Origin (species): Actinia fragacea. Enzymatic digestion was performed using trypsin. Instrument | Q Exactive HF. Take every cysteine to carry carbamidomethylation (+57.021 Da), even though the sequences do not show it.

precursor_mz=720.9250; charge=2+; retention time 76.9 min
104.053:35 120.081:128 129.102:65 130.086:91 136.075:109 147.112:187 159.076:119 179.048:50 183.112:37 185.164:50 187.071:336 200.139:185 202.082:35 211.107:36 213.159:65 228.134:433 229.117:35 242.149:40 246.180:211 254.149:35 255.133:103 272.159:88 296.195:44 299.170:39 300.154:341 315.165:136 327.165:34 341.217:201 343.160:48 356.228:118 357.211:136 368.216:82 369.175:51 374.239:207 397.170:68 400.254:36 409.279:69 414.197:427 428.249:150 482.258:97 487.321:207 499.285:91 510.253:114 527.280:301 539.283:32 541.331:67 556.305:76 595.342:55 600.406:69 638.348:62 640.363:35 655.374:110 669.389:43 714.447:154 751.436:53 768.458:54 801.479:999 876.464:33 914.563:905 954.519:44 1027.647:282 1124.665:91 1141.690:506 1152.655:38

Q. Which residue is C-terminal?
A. Lysine, K.

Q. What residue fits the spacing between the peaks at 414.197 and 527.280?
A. With a residue mass of 113.084, leucine or isoleucine (L/I) matches the gap of 113.083.

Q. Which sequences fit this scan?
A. DAINLISNLLQVK - confident

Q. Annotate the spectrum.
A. 801.48 is y7, 914.56 is y8, 1141.69 is y10, 228.13 is int IN, 414.20 is b4, 300.15 is b3, 187.07 is b2, 527.28 is b5, 1027.65 is y9, 246.18 is y2, 374.24 is y3, 487.32 is y4, 341.22 is int INL, 147.11 is y1, 200.14 is int IN-CO, 714.45 is y6, 428.25 is int NLIS, 315.17 is int ISN, 357.21 is y3-NH3, 159.08 is a2, 356.23 is y3-H2O, 510.25 is b5-NH3, 130.09 is y1-NH3, 1124.67 is y10-NH3, 499.29 is a5, 272.16 is a3, 600.41 is y5, 397.17 is b4-NH3, 129.10 is y1-H2O, 954.52 is b9, 242.15 is int LQ, 299.17 is int AIN, 202.08 is int SN, 640.36 is b6

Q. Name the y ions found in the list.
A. y1, y2, y3, y4, y5, y6, y7, y8, y9 and y10.

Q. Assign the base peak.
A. At m/z 801.479 the ion is y7, which denotes the last 7 residues (SNLLQVK), charge 1+.